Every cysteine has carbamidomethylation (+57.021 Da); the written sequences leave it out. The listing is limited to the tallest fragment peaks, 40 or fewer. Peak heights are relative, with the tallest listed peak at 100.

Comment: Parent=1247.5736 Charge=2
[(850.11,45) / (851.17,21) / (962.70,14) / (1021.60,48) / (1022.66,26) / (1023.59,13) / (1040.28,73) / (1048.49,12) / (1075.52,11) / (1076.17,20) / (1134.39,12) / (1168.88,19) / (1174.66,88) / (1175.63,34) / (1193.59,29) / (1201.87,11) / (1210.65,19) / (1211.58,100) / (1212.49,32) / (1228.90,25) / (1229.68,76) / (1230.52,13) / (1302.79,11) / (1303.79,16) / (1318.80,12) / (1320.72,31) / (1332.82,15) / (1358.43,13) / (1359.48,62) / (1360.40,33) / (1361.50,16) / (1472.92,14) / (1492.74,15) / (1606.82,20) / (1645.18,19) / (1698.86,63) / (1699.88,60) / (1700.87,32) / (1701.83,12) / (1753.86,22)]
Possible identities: {"SAWAPEVFNCSAPDTGNMEVLAK": 0.90}
Modified residues: only the fixed ones
Molecular formula: C108H164N28O36S2
Monoisotopic mass: 2493.1304 Da
Matched intensity: 28%
Backbone bonds with an ion: 9 of 22
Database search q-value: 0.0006
From protein: Acyl-CoA dehydrogenase (CHLRE_16g675850v5, A0A2K3CVE5)
Position in protein: 636-658
Organism: Chlamydomonas reinhardtii
Order not fixed by the main ion series: S1-A2, P5-V7, S11-A12, P13-D14, T15-K23
Peak annotations:
y11 1174.66
y19 2+ 1040.28
y11 M+1 1175.63
b12 1320.72
y16 1753.86
y15 1606.82
y21 2+ 1168.88
y13 1332.82
y14 1492.74
y9 962.70
y20 2+ 1075.52

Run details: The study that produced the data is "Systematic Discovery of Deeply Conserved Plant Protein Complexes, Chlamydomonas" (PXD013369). The sample was sourced from Chlamydomonas reinhardtii. Experimental condition: run type: fraction series; strain: UTEX 2337 (cell wall-less); material: whole cells; extract: nuclear extract (CelLytic PN kit); method: size exclusion fractionation (BioSep-SEC-s4000), Orbitrap Fusion; fraction: 27. Protease for the digest: trypsin. Fragments were measured at unit resolution, so match them within 0.5 m/z.